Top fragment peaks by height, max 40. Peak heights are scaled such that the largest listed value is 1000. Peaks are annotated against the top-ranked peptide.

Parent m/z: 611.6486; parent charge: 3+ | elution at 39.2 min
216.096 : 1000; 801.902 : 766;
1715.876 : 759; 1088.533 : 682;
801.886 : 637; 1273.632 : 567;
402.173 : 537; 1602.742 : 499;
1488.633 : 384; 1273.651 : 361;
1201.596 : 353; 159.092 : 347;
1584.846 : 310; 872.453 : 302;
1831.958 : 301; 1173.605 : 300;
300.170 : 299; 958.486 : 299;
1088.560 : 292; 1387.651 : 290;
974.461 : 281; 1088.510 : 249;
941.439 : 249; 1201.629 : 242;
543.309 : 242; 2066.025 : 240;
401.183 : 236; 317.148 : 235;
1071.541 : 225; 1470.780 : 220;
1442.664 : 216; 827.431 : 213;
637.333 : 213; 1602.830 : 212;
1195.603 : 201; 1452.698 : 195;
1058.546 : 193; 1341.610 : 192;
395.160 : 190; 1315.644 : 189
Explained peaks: 216.096 -> b2, 402.173 -> b3, 958.486 -> b8, 1273.632 -> b11, 637.333 -> b11^2+, 1602.742 -> b14, 801.886 -> b14^2+, 1715.876 -> b15, 543.309 -> y10-NH3^2+, 941.439 -> b8-NH3, 1071.541 -> b9-H2O, 300.170 -> int WL, 401.183 -> int ASQN, 159.092 -> imm W
Candidate: TNWLTDARMLASQNIV (fairly high)
Elemental formula: C79H129N23O25S
Theoretical neutral mass: 1831.9251 Da
Error: -0.6 ppm
Share of listed intensity explained: 45%
Cleavages seen: 6 of 15
Species: Homo sapiens
Measured neutral mass: 1831.924 Da
Residues the ladder does not order: T1-N2, L4-R8, M9-A11, S12-N14

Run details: Origin (species): Homo sapiens. Conditions of this sample: run type: fraction series; strain: IHW09013; material: HLA-homozygous B lymphoblastoid cells; medium: RPMI with 15% fetal bovine serum and sodium pyruvate; extract: HLA-DQ-bound peptides (SPVL3 antibody affinity eluate); fraction: RP-HPLC fraction 27. The peptides were measured without protease digestion. Run on TripleTOF 5600.